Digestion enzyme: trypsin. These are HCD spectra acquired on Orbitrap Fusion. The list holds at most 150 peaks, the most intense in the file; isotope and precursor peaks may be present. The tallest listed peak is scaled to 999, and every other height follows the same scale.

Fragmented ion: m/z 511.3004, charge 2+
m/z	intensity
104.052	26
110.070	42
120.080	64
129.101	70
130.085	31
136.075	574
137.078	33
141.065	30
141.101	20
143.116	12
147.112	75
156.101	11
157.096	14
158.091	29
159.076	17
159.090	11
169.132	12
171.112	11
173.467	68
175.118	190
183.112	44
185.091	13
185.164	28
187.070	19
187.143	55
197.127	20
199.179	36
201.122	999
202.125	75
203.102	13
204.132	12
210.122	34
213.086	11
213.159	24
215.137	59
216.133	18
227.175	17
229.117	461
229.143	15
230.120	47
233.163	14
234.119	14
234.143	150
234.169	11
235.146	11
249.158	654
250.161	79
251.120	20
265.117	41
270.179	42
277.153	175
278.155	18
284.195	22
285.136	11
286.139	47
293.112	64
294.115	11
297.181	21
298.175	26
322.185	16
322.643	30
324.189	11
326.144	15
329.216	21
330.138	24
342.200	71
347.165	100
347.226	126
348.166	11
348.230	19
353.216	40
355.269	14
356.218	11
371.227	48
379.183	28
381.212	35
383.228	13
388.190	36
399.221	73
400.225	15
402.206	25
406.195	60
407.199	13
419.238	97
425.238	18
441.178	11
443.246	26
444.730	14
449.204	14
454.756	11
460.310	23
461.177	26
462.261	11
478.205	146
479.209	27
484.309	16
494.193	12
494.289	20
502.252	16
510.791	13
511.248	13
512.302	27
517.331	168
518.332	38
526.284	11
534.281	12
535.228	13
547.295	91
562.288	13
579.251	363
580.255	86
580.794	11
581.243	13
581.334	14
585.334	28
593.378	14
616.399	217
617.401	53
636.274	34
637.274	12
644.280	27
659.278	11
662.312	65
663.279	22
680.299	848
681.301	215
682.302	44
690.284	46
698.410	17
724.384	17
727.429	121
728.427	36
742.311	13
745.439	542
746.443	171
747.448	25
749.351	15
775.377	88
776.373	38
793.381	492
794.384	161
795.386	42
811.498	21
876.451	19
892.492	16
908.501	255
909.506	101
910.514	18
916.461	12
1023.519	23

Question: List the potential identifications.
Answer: {"LYEVGLLSK": 0.99}

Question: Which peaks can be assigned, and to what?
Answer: y1-H2O = 129.101, y1-NH3 = 130.085, Imm-Y = 136.075, Imm-Y 13C = 137.078, y1 = 147.112, y2-H2O = 216.133, y2 = 234.143, y2 13C = 235.146, a2 = 249.158, a2 13C = 250.161, internal VGL = 270.179, b2 = 277.153, b2 13C = 278.155, internal GLL = 284.195, internal EVG = 286.139, y3-H2O = 329.216, y3 = 347.226, y3 13C = 348.230, internal GLLS = 371.227, internal EVGL = 399.221, internal EVGL 13C = 400.225, b3 = 406.195, b3 13C = 407.199, y8++ = 454.756, y4 = 460.310, y5 = 517.331, y5 13C = 518.332, b5 = 562.288, y6 = 616.399, y6 13C = 617.401, y7-H2O = 727.429, y7-H2O 13C = 728.427, y7 = 745.439, y7 13C = 746.443, y7 13C2 = 747.448, y8 = 908.501, y8 13C = 909.506, y8 13C2 = 910.514
Another precursor seems to contribute: DLLTTMGDR (2+, m/z 511.25): y1 = 175.118, b2 = 229.117, b3 = 342.200, y3 = 347.165, b4 = 443.246, y4 = 478.205, y5 = 579.251, y6 = 680.299, y7 = 793.381